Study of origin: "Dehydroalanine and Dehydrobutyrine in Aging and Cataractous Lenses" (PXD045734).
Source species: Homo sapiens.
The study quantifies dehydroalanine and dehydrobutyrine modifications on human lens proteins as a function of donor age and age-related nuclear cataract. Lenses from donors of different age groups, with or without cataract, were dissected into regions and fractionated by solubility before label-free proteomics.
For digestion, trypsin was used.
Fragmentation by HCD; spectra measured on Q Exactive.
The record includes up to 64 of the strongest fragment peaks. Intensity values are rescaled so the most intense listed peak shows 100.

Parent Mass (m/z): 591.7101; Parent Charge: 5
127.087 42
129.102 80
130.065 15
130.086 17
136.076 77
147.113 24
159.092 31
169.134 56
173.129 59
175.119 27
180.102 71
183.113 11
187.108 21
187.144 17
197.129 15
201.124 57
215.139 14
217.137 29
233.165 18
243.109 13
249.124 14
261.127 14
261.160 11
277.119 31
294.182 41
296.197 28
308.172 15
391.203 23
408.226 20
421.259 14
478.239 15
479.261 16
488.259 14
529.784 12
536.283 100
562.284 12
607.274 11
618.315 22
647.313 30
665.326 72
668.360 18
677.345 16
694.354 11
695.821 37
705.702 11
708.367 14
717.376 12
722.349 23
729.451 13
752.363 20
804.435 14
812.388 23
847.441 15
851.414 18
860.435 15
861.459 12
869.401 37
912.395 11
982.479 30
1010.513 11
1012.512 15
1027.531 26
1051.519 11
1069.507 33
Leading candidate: LM[Oxidation]SFRPIKMDAQEHKISLFEGANFK as its M+1 isotope (0.70) / LM[Oxidation]SFRPIKMDAQ[Deamidated]EHKISLFEGANFK (0.20)
Deamidation and a 13C precursor both add about 1 Da.
Observed mass: 2953.514 Da (M+1 peak)
Assigned peaks for the leading candidate: 147.113 -> y1 +K | 294.182 -> y2 +F | 408.226 -> y3 +N | 479.261 -> y4 +A | 536.283 -> y5 +G | 665.326 -> y6 +E | 812.388 -> y7 +F | 1012.512 -> y9 +SL | 261.127 -> b2 +LM[Oxidation] | 861.459 -> b7 | 618.315 -> b10(2+) +KMD | 129.102 -> y1-H2O | 130.086 -> y1-NH3 | 391.203 -> y3-NH3 | 647.313 -> y6-H2O | 197.129 -> b2-CH4SO | 243.109 -> internal-GAN | 488.259 -> internal-SFRP